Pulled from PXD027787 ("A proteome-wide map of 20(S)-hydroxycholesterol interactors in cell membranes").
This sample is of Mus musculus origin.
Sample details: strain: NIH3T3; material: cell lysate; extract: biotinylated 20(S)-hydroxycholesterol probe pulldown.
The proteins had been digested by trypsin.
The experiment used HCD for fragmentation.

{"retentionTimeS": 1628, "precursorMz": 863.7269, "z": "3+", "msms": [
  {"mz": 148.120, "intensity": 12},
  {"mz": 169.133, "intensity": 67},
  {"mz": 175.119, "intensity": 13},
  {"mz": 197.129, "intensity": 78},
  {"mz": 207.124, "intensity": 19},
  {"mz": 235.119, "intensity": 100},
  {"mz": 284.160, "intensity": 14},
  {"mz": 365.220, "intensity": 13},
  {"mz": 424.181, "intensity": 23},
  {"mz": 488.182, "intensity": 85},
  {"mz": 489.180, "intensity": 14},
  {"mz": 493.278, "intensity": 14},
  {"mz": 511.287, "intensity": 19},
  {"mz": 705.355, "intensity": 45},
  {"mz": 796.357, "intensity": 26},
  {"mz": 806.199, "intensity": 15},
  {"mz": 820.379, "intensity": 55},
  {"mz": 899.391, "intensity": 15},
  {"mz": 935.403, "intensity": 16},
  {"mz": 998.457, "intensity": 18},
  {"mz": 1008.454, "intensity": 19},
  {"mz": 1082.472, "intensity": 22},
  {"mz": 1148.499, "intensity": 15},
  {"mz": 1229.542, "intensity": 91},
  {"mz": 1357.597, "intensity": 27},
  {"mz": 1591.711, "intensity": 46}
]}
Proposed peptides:
1. VPVSQPGM[Oxidation]ADPHQFFDDTSSAPSR - 0.90
Modifications: oxidation on M8
Chemical formula: C111H165N31O39S
Calculated monoisotopic mass: 2588.1602 Da
Precursor error: -0.5 ppm
Share of listed intensity explained: 87%
Cleavages seen: 10 of 23
Protein's organism: Mus musculus
Measured neutral mass: 2588.159 Da
Fragment annotation: 175.119 is y1, 705.355 is y7, 820.379 is y8, 935.403 is y9, 1082.472 is y10, 1229.542 is y11, 1357.597 is y12, 1591.711 is y14, 796.357 is y14 2+, 197.129 is b2, 511.287 is b5, 998.457 is b10, 365.220 is b4-H2O, 493.278 is b5-H2O, 169.133 is a2, 207.124 is internal PH-CO, 235.119 is internal PH, 284.160 is internal PVS, 488.182 is internal PGM[Oxidation]AD